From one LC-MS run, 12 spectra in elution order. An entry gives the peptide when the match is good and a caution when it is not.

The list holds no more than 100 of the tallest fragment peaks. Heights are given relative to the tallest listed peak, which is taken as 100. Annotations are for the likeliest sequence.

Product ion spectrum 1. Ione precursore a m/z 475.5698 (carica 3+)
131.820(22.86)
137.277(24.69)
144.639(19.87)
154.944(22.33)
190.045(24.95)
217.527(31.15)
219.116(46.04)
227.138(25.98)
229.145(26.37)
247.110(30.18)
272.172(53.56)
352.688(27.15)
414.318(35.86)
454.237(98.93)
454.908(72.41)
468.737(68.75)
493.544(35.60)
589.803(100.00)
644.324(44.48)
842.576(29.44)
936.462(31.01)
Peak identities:
272.172  y2 +PR
936.462  y8
468.737  y8++
589.803  y10++ +EI
247.110  b2 +M[Oxidation]V
219.116  a2
454.237  parent-CH4SO+++
Peptide call: M[Oxidation]VEINQGEHVPR (55%); or something else (45%)

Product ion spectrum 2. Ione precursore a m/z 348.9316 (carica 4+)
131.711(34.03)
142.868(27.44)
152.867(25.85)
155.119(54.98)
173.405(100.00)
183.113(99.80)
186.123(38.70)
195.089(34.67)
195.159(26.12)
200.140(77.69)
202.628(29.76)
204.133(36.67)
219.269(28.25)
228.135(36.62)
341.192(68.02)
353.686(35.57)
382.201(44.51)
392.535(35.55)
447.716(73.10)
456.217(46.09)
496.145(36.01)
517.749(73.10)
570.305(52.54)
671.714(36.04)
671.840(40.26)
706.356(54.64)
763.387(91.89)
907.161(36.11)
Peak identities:
204.133  y2 +GK
341.192  y3 +H
456.217  y4 +D
706.356  y6 +HI
353.686  y6++
763.387  y7 +G
382.201  y7++
447.716  y8++ +M
228.135  b2 +LN
186.123  y2-H2O
517.749  b10-H2O++
200.140  a2
195.089  int(GH)
Peptide call: LNIGTMGHIDHGK (99%)

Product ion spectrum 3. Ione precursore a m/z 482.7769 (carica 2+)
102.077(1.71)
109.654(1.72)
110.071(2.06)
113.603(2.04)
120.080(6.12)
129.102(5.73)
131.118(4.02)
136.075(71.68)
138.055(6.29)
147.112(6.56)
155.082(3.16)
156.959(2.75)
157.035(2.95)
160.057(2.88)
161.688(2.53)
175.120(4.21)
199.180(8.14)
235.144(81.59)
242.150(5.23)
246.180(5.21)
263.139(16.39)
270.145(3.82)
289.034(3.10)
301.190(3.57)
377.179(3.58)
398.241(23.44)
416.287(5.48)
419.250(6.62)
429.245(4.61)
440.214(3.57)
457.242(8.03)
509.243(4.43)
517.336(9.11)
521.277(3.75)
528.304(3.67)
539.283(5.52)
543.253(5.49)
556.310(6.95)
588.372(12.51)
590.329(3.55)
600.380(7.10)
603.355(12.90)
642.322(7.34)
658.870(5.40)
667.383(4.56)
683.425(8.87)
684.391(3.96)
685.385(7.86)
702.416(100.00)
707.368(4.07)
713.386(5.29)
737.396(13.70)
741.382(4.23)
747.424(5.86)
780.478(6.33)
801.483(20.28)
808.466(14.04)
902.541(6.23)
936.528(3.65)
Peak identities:
147.112  y1 +K
246.180  y2 +V
416.287  y4 +GL
517.336  y5 +T
588.372  y6 +A
702.416  y7 +N
801.483  y8 +V
263.139  b2 +YV
377.179  b3 +N
129.102  y1-H2O
685.385  y7-NH3
235.144  a2
136.075  imm Y
Peptide call: YVNATGLVK (99%)

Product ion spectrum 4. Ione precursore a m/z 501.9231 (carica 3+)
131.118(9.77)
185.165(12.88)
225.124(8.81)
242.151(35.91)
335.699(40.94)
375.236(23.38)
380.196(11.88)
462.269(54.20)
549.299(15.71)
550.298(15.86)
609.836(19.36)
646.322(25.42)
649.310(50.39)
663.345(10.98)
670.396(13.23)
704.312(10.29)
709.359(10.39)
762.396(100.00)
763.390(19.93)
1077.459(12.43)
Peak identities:
375.236  y3 +LSR
462.269  y4 +S
549.299  y5 +S
663.345  y6 +N
380.196  b3 +ELH
646.322  y6-NH3
225.124  b2-H2O
Peptide call: ELHFVTNNSSLSR (90%)

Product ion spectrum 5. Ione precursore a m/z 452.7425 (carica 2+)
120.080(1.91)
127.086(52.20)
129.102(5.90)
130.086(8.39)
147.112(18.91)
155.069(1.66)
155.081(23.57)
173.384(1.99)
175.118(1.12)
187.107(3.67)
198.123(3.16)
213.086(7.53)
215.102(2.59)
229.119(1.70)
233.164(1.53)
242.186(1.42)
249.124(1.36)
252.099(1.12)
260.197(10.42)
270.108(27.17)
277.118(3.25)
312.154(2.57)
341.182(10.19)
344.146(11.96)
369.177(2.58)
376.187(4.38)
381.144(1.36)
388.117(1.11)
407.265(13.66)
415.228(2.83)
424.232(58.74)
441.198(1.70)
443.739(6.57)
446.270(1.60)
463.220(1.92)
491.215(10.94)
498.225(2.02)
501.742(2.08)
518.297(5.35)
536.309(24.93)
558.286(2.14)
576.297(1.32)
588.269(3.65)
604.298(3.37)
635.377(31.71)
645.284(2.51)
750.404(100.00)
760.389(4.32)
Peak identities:
147.112  y1 +K
260.197  y2 +I
407.265  y3 +F
536.309  y4 +E
635.377  y5 +V
750.404  y6 +D
424.232  y7++ +P
155.081  b2 +GP
270.108  b3 +D
369.177  b4 +V
498.225  b5 +E
645.284  b6 +F
129.102  y1-H2O
130.086  y1-NH3
242.186  y2-H2O
518.297  y4-H2O
415.228  y7-H2O++
252.099  b3-H2O
127.086  a2
341.182  a4
443.739  parent-H2O++
187.107  int(DV-CO)
213.086  int(PD)
215.102  int(DV)
229.119  int(VE)
249.124  int(EF-CO)
277.118  int(EF)
312.154  int(PDV)
344.146  int(DVE)
376.187  int(VEF)
441.198  int(PDVE)
491.215  int(DVEF)
588.269  int(PDVEF)
120.080  imm F
Peptide call: GPDVEFIK (99%)

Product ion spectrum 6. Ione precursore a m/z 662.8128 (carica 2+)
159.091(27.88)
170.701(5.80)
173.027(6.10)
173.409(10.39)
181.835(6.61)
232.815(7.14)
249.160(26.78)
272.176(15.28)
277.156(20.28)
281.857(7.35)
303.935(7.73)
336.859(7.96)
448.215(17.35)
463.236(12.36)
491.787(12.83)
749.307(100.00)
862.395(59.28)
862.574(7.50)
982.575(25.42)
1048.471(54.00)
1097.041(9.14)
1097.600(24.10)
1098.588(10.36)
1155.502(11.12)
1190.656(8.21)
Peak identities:
448.215  y4
749.307  y7 +GED
862.395  y8 +I
1048.471  y9 +W
277.156  b2 +LY
463.236  b3 +W
249.160  a2
159.091  imm W
Peptide call: LYWIGEDGSER (85%); or something else (15%)

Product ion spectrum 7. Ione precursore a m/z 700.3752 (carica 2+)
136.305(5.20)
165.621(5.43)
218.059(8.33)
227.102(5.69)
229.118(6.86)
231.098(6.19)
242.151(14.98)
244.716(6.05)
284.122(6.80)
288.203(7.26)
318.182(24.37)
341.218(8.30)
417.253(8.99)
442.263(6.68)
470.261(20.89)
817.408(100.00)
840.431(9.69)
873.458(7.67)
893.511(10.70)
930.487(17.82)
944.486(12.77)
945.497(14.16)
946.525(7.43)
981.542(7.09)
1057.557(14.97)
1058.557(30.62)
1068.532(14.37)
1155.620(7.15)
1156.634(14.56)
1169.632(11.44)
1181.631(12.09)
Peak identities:
288.203  y2 +IR
817.408  y7
930.487  y8 +L
1058.557  y10 +GA
229.118  b2 +ID
470.261  b5 +LGA
242.151  int(LGA)
Peptide call: IDLGALPTDTDIR (90%)

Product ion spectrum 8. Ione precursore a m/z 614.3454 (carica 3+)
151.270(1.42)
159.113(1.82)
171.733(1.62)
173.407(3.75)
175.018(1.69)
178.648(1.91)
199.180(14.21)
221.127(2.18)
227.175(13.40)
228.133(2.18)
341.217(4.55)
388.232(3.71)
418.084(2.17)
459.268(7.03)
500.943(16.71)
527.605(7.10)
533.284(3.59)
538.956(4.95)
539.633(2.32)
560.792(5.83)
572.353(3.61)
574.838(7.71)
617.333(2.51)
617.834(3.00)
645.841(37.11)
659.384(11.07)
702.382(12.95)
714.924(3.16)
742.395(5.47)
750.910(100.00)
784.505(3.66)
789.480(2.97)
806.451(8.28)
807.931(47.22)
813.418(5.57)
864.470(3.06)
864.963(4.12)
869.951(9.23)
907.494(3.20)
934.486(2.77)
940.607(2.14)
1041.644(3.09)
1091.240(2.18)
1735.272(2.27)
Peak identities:
560.792  y9++
617.333  y10++ +I
645.841  y11++ +G
702.382  y12++ +I
750.910  y13++ +P
500.943  y13+++
807.931  y14++ +N
538.956  y14+++
864.470  y15++ +L
227.175  b2 +LL
341.217  b3 +N
742.395  y13-NH3++
199.180  a2
228.133  int(LN)
617.834  y10++ isotope
Peptide call: LLNPIGINC[Carbamidomethyl]IRPFGTR (90%)

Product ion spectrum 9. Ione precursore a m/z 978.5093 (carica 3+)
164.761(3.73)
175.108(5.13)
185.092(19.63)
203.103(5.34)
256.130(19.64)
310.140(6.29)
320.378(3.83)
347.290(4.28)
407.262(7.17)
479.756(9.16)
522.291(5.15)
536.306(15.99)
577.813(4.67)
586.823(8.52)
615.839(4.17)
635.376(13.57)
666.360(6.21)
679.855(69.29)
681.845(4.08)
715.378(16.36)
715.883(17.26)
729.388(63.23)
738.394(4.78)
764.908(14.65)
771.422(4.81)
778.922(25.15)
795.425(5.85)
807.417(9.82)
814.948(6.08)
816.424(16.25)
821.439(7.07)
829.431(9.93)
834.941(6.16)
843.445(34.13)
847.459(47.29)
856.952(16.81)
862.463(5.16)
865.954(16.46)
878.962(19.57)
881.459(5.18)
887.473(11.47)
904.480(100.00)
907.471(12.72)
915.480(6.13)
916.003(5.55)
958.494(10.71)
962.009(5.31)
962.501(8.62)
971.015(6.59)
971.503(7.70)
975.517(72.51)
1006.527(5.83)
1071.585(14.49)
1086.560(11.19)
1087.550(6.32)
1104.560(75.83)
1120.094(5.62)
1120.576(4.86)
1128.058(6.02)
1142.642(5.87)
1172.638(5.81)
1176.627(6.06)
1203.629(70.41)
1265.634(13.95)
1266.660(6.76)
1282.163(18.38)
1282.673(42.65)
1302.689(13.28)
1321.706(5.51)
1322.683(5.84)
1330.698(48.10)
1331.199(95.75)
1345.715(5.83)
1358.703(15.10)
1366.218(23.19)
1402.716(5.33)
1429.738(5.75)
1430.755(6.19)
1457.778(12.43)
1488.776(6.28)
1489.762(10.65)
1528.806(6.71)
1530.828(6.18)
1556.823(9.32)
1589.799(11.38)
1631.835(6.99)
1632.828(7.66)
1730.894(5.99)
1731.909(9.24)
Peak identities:
407.262  y3 +FIK
536.306  y4 +E
635.376  y5 +V
847.459  y7 +PD
904.480  y8 +G
975.517  y9 +A
1104.560  y10 +E
1203.629  y11 +V
1302.689  y12 +V
1488.776  y14 +GE
1589.799  y15 +T
1282.163  y24++
1330.698  y25++ +P
887.473  y25+++
1366.218  y26++ +A
203.103  b2 +TT
795.425  b8
1631.835  b16
816.424  b16++
1730.894  b17 +V
865.954  b17++
915.480  b18++ +V
958.494  y9-NH3
479.756  y9-NH3++
1086.560  y10-H2O
1087.550  y10-NH3
843.445  y16-NH3++
907.471  y17-H2O++
1321.706  y25-H2O++
185.092  b2-H2O
256.130  b3-H2O
807.417  b16-H2O++
856.952  b17-H2O++
971.015  b19-H2O++
971.503  b19-NH3++
1006.527  b20-H2O++
175.108  a2
310.140  int(PPN[Deamidated])
522.291  int(PPN[Deamidated]LV)
1282.673  y24++ isotope
1331.199  y25++ isotope
1632.828  b16 isotope
1731.909  b17 isotope
Peptide call: TTAPPN[Deamidated]LVLGHEITGEVVEAGPDVEFIK (75%); or something else (25%)

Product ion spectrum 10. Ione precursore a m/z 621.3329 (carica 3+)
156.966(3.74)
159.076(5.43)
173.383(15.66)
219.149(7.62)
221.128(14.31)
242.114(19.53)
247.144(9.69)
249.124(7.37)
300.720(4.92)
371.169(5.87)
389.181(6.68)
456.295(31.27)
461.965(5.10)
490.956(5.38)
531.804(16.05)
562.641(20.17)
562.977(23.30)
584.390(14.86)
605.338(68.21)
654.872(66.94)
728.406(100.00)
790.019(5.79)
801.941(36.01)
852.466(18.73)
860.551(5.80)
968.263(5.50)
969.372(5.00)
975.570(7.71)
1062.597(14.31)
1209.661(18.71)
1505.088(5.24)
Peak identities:
456.295  y4
584.390  y5 +K
975.570  y8 +DYL
1062.597  y9 +S
531.804  y9++
1209.661  y10 +F
605.338  y10++
654.872  y11++ +V
728.406  y12++ +F
801.941  y13++ +F
852.466  y14++ +T
159.076  b2 +AS
242.114  b3-H2O
389.181  b4-H2O
219.149  int(FV-CO)
221.128  int(TF-CO)
247.144  int(FV)
249.124  int(TF)
Peptide call: ASTFFVFSDYLKPALR (99%)

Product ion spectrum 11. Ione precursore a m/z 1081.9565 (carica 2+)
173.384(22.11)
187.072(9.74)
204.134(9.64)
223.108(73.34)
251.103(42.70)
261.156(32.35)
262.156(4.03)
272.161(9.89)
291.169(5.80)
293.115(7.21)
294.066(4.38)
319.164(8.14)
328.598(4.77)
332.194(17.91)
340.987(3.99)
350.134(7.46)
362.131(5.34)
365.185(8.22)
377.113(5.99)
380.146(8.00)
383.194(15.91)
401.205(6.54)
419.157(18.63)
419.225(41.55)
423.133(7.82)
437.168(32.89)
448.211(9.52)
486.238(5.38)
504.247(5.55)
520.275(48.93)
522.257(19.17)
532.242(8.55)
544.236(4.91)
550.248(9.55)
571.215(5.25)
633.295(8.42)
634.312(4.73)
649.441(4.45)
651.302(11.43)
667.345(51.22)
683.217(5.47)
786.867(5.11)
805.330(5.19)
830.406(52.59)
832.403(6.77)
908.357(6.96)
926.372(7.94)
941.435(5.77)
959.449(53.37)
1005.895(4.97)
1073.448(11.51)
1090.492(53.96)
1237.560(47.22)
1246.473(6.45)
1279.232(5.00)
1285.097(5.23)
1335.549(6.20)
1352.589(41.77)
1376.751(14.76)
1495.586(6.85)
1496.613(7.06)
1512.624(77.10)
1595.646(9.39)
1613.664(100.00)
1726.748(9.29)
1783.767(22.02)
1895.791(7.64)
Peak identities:
204.134  y2 +GK
261.156  y3 +G
332.194  y4 +A
419.225  y5 +S
520.275  y6 +T
667.345  y7 +F
830.406  y8 +Y
959.449  y9 +E
1090.492  y10 +M
1237.560  y11 +F
1352.589  y12 +D
1512.624  y13 +C[Carbamidomethyl]
1613.664  y14 +T
1726.748  y15 +L
1783.767  y16 +G
251.103  b2 +SY
380.146  b3 +E
437.168  b4 +G
550.248  b5 +L
651.302  b6 +T
941.435  y9-H2O
1335.549  y12-NH3
1495.586  y13-NH3
1595.646  y14-H2O
1895.791  y17-NH3
362.131  b3-H2O
419.157  b4-H2O
532.242  b5-H2O
633.295  b6-H2O
223.108  a2
522.257  a5
1073.448  parent-NH3++
187.072  int(EG)
272.161  int(GLT)
293.115  int(YE)
350.134  int(YEG)
377.113  int(TC[Carbamidomethyl]D)
401.205  int(EGLT)
423.133  int(C[Carbamidomethyl]DF)
Peptide call: SYEGLTC[Carbamidomethyl]DFMEYFTSAGGK (99%)

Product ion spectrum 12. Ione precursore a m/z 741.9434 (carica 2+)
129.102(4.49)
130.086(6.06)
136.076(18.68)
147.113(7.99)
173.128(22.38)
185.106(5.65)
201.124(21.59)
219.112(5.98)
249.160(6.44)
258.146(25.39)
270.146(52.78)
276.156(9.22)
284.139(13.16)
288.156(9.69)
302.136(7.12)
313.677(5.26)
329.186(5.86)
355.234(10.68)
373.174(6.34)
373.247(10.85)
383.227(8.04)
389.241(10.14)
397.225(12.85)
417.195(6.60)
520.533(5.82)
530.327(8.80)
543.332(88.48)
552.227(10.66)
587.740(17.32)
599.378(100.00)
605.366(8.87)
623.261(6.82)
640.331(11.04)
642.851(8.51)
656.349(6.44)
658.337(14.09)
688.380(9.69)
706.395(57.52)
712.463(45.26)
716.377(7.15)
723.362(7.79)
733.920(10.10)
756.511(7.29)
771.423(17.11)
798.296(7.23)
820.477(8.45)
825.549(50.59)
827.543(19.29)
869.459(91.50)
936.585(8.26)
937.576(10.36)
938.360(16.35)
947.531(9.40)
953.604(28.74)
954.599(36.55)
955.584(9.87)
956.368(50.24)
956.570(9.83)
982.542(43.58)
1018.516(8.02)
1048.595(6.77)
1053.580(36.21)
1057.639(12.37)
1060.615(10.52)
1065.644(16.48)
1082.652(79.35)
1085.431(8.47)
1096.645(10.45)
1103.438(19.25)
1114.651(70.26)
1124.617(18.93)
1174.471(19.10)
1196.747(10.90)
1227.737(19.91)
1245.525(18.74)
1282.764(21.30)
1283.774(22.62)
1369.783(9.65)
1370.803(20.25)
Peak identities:
147.113  y1 +K
276.156  y2 +E
389.241  y3 +L
599.378  y5 +PL
712.463  y6 +L
825.549  y7 +L
953.604  y8 +Q
1082.652  y9 +Q[Deamidated]
1282.764  y11 +SI
201.124  b2 +IS
288.156  b3 +S
658.337  b6 +IQ[Deamidated]Q
771.423  b7 +L
129.102  y1-H2O
130.086  y1-NH3
258.146  y2-H2O
936.585  y8-NH3
270.146  b3-H2O
383.227  b4-H2O
640.331  b6-H2O
173.128  a2
355.234  int(QLL)
1283.774  y11 isotope
Peptide call: ISSIQ[Deamidated]QLLPLLEK (75%); or ISSIQQ[Deamidated]LLPLLEK (25%)
The doubt is over which residue is modified.

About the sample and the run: The specimen is from Ferrimicrobium acidiphilum DSM 19497. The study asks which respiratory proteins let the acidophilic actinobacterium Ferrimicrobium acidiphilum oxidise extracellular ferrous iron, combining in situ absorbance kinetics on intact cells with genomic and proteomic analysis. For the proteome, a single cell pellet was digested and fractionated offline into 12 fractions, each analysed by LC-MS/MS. Conditions of this sample: strain: DSM 19497; material: cells. Enzymatic digestion was performed using trypsin. Run on Orbitrap Fusion, fragmented with HCD.